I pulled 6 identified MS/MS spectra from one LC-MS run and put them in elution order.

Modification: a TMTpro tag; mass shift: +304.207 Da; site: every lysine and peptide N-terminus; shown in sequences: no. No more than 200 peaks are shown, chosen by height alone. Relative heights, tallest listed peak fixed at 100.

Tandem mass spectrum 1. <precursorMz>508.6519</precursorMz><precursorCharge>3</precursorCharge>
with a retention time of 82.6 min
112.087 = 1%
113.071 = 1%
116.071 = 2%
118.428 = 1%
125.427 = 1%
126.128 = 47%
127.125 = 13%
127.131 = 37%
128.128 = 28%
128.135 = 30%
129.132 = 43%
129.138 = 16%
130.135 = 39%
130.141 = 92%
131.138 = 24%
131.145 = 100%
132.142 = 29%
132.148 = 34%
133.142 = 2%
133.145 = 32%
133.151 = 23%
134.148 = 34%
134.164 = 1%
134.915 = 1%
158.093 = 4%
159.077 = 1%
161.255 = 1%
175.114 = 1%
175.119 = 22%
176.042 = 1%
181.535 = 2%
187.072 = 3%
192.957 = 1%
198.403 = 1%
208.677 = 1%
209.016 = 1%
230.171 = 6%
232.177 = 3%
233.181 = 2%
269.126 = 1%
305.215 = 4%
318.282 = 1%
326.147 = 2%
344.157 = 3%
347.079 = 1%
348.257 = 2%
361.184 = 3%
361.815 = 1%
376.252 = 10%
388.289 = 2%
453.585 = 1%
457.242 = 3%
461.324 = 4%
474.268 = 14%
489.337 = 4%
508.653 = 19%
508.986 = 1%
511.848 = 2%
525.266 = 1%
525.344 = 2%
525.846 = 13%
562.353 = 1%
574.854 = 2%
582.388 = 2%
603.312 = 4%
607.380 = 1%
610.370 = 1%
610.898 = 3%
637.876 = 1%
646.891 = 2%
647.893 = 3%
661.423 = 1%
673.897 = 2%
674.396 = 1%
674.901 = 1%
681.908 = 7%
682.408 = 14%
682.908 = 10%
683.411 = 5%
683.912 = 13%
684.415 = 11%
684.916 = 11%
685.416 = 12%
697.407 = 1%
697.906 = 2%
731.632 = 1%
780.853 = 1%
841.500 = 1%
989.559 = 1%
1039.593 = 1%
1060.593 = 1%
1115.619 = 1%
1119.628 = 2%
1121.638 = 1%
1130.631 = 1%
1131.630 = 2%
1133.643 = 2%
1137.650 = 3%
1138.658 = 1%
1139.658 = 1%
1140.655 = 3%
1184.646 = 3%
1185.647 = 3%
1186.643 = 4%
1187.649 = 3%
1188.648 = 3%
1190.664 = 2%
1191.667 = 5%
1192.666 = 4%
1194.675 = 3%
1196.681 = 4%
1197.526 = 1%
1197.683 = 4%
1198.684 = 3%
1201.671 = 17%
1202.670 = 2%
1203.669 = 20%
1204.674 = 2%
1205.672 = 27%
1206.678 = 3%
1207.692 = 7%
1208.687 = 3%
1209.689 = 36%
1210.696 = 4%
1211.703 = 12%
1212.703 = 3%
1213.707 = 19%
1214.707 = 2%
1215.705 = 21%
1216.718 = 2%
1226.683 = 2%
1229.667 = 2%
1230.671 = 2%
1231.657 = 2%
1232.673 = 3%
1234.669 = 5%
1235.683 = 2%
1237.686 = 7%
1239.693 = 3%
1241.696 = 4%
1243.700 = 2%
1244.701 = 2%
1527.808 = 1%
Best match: AIKELGER
Confidence: near certain, 99%
Modifications: only the fixed ones; Molecular formula: C55[13C]14H120N14[15N]4O19; Precursor error: +0.7 ppm; Cleavages seen: 7 of 7; Taxon: Mus musculus; Order not shown by the fragments: none
Interpreted peaks:
112.087 imm. R-NH3
126.128 reporter
127.125 reporter
127.131 reporter
128.128 reporter
128.135 reporter
129.132 reporter
129.138 reporter
130.135 reporter
130.141 reporter
131.138 reporter
131.145 reporter
132.142 reporter
132.148 reporter
133.142 reporter
133.145 reporter
133.151 reporter
134.148 reporter
158.093 y1-NH3
175.119 y1
305.215 whole tag
344.157 y3-NH3
348.257 a1
361.184 y3
376.252 b1
457.242 y4-NH3
461.324 b3²⁺
474.268 y4
489.337 b2
508.653 precursor³⁺
508.986 precursor³⁺ 13C
525.846 b4²⁺
574.854 y7²⁺
582.388 b5²⁺
603.312 y5
610.898 b6²⁺

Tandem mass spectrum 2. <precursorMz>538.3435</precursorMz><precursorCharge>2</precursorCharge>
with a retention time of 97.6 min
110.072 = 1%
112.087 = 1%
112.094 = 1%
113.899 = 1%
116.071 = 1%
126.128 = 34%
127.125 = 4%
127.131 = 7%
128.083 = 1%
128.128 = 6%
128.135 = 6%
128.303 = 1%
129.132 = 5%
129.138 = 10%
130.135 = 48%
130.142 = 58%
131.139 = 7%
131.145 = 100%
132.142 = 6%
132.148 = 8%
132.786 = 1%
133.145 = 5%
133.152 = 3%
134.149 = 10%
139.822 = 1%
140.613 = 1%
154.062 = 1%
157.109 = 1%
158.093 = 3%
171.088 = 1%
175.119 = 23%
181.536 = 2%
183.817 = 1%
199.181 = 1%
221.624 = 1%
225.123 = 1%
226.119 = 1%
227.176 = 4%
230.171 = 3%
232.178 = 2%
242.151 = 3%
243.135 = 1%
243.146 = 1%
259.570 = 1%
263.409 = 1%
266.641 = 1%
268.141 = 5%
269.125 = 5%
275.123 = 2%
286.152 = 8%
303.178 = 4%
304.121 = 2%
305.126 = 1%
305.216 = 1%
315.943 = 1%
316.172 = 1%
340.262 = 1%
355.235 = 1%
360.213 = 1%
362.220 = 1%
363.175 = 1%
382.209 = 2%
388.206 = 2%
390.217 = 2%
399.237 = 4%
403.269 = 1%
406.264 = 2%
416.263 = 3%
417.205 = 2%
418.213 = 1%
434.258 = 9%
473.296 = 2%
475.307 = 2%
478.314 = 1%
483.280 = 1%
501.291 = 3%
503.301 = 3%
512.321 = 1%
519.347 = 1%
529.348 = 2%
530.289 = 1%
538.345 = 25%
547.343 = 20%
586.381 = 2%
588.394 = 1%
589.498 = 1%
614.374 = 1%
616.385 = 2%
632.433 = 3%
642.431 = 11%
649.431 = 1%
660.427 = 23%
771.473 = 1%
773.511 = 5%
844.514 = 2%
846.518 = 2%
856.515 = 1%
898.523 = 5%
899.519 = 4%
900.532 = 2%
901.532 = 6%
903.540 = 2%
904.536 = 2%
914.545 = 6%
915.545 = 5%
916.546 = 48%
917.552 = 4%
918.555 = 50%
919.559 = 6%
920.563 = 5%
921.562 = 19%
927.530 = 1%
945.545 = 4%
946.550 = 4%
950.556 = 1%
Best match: ELLIAGR
Confidence: very likely, 95%
Modifications: only the fixed ones; Molecular formula: C42[13C]7H87N11[15N]2O13; Precursor error: +0.2 ppm; Cleavages seen: 5 of 6; Taxon: Mus musculus; Order not shown by the fragments: A5-G6
Interpreted peaks:
112.087 imm. R-NH3
126.128 reporter
127.125 reporter
127.131 reporter
128.128 reporter
128.135 reporter
129.132 reporter
129.138 reporter
130.135 reporter
130.142 reporter
131.139 reporter
131.145 reporter
132.142 reporter
132.148 reporter
133.145 reporter
133.152 reporter
134.149 reporter
157.109 y1-H2O
158.093 y1-NH3
175.119 y1
242.151 int. IAG
286.152 y3-NH3
303.178 y3
305.216 whole tag
340.262 int. LLI
355.235 int. LIAG
399.237 y4-NH3
406.264 a1
416.263 y4
434.258 b1
512.321 y5-NH3
519.347 a2
529.348 y5
538.345 precursor²⁺
547.343 b2
632.433 a3
642.431 y6
660.427 b3
773.511 b4

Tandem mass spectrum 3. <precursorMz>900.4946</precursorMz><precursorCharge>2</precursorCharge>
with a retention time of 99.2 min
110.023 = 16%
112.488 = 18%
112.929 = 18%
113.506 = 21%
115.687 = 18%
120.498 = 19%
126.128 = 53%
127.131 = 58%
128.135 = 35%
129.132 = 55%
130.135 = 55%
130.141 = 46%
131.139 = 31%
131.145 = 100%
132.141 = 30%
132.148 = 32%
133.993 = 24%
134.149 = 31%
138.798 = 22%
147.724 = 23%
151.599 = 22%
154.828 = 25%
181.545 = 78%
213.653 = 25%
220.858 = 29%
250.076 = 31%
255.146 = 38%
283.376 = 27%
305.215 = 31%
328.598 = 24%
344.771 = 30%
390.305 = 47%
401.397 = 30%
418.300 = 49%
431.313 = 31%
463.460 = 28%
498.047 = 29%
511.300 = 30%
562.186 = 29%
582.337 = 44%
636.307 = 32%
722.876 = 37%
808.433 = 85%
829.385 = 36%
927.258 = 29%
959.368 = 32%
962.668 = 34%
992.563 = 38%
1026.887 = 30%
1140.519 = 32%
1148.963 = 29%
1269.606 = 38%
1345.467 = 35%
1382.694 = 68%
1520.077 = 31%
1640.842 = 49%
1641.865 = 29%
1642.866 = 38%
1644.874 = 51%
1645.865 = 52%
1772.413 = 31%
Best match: ILTGSSEPEAAPAPR
Confidence: very likely, 90%
Modifications: only the fixed ones; Molecular formula: C72[13C]7H131N19[15N]2O26; Precursor error: -0.2 ppm; Cleavages seen: 5 of 14; Taxon: Mus musculus; Order not shown by the fragments: T3-E7, P8-E9, A11-R15
Interpreted peaks:
126.128 reporter
127.131 reporter
128.135 reporter
129.132 reporter
130.135 reporter
130.141 reporter
131.139 reporter
131.145 reporter
132.141 reporter
132.148 reporter
134.149 reporter
255.146 y2-NH3
305.215 whole tag
390.305 a1
418.300 b1
511.300 y5
582.337 y6
808.433 y8
992.563 b7
1269.606 y13
1382.694 y14

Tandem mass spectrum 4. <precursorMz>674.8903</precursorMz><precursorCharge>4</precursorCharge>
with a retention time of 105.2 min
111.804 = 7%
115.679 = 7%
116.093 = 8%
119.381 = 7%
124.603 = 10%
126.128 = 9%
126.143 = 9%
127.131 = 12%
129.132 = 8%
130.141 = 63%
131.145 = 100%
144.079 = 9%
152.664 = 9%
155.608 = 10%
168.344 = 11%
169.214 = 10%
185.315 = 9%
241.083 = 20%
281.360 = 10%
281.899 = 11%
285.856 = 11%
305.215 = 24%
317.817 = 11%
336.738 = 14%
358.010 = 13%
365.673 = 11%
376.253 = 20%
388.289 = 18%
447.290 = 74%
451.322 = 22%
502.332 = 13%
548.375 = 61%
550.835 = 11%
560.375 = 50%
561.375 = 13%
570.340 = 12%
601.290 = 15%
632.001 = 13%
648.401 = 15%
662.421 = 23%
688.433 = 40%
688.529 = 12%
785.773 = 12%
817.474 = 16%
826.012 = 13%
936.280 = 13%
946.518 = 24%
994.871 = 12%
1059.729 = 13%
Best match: AALQEEEQASKQINPK
Confidence: near certain, 99%
Modifications: only the fixed ones; Molecular formula: C99[13C]21H201N25[15N]6O37; Precursor error: -0.2 ppm; Cleavages seen: 9 of 15; Taxon: Mus musculus; Order not shown by the fragments: E7-I13
Interpreted peaks:
126.128 reporter
127.131 reporter
129.132 reporter
130.141 reporter
131.145 reporter
305.215 whole tag
376.253 b1
447.290 b2
451.322 y1
548.375 y2
560.375 b3
561.375 b3 13C
648.401 int. SKQ
662.421 y3
688.433 b4
817.474 b5
946.518 b6

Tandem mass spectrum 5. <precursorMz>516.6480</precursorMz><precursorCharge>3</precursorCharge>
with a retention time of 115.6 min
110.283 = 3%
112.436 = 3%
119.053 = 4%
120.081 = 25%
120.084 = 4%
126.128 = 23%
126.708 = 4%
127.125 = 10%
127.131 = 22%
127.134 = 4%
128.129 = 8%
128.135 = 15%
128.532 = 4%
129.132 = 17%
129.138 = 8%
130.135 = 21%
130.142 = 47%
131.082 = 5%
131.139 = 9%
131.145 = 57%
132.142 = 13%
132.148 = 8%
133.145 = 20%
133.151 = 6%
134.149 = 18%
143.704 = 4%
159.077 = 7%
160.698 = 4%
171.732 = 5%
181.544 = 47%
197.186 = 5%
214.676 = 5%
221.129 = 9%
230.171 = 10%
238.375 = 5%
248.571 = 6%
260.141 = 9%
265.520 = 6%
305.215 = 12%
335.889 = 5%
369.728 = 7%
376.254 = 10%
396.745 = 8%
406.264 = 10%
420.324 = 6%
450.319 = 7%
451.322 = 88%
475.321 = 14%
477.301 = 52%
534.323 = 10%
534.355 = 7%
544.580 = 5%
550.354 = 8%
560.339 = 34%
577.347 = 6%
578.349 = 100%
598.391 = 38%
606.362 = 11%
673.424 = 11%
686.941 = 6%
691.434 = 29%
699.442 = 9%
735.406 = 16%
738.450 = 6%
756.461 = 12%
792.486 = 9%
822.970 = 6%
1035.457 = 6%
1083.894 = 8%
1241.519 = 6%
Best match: TATITGTFK
Confidence: near certain, 99%
Modifications: only the fixed ones; Molecular formula: C58[13C]14H120N12[15N]4O20; Precursor error: +0.4 ppm; Cleavages seen: 8 of 8; Taxon: Mus musculus; Order not shown by the fragments: none
Interpreted peaks:
120.081 imm. F
126.128 reporter
127.125 reporter
127.131 reporter
127.134 reporter
128.129 reporter
128.135 reporter
129.132 reporter
129.138 reporter
130.135 reporter
130.142 reporter
131.082 int. TG-CO
131.139 reporter
131.145 reporter
132.142 reporter
132.148 reporter
133.145 reporter
133.151 reporter
134.149 reporter
159.077 int. TG
305.215 whole tag
369.728 y4-H2O²⁺
406.264 b1
451.322 y1
477.301 b2
550.354 a3
560.339 b3-H2O
578.349 b3
598.391 y2
673.424 b4-H2O
691.434 b4
699.442 y3
738.450 y4-H2O
756.461 y4
792.486 b5

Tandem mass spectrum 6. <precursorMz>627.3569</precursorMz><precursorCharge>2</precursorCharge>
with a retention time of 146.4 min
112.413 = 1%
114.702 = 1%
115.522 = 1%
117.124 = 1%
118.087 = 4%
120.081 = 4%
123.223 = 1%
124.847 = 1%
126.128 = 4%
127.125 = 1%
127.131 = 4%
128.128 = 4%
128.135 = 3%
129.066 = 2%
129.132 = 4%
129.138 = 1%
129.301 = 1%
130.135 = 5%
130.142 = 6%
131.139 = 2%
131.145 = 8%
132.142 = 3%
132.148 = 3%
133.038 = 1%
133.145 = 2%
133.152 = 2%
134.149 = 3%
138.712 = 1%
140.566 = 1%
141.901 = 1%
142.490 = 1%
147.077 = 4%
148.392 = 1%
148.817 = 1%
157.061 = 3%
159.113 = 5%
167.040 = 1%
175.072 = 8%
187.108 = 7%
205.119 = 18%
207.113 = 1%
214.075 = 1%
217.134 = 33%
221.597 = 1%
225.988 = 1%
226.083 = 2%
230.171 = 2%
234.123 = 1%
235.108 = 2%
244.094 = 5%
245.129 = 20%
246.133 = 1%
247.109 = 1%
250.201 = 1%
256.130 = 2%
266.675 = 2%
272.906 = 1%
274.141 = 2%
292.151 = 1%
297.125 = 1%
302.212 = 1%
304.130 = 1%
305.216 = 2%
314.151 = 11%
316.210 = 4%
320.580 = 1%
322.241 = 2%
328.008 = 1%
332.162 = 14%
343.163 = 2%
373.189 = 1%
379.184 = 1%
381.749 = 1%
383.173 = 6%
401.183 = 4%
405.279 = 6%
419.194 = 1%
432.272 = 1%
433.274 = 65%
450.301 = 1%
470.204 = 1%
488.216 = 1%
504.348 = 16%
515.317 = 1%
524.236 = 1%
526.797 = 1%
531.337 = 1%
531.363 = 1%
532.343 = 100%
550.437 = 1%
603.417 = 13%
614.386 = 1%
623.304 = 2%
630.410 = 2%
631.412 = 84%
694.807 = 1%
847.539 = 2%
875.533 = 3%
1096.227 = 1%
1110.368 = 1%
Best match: QVVPFSSSV
Confidence: near certain, 99%
Modifications: only the fixed ones; Molecular formula: C51[13C]7H93N11[15N]2O17; Precursor error: +0.4 ppm; Cleavages seen: 7 of 8; Taxon: Mus musculus; Order not shown by the fragments: P4-F5
Interpreted peaks:
118.087 y1
120.081 imm. F
126.128 reporter
127.125 reporter
127.131 reporter
128.128 reporter
128.135 reporter
129.132 reporter
129.138 reporter
130.135 reporter
130.142 reporter
131.139 reporter
131.145 reporter
132.142 reporter
132.148 reporter
133.145 reporter
133.152 reporter
134.149 reporter
147.077 int. SS-CO
157.061 int. SS-H2O
175.072 int. SS
187.108 y2-H2O
205.119 y2
207.113 int. FS-CO
217.134 int. PF-CO
235.108 int. FS
245.129 int. PF
246.133 int. PF 13C
274.141 y3-H2O
292.151 y3
305.216 whole tag
314.151 int. PFS-H2O
332.162 int. PFS
379.184 y4
405.279 a1
419.194 int. PFSS
433.274 b1
504.348 a2
515.317 b2-NH3
532.343 b2
603.417 a3
614.386 b3-NH3
623.304 y6
631.412 b3
847.539 a5
875.533 b5

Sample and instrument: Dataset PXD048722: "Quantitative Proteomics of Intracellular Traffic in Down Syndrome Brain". Sample from Mus musculus. The study asks whether chronic fluoxetine treatment in young adulthood changes the synaptic proteome of the cerebral cortex in the Ts65Dn Down syndrome mouse model compared with euploid littermates. Male trisomic and euploid mice received fluoxetine or water from 28 to 88 days of age (4 per group), and synaptic fractions were compared by multiplexed quantitative proteomics. Experimental condition: strain: Ts65Dn x B6C3F1 offspring; material: cerebral cortex synaptic fraction; extract: Triton-insoluble synaptic fraction. The proteins underwent trypsin digestion. The mass spectrometer used for acquisition was Orbitrap Fusion.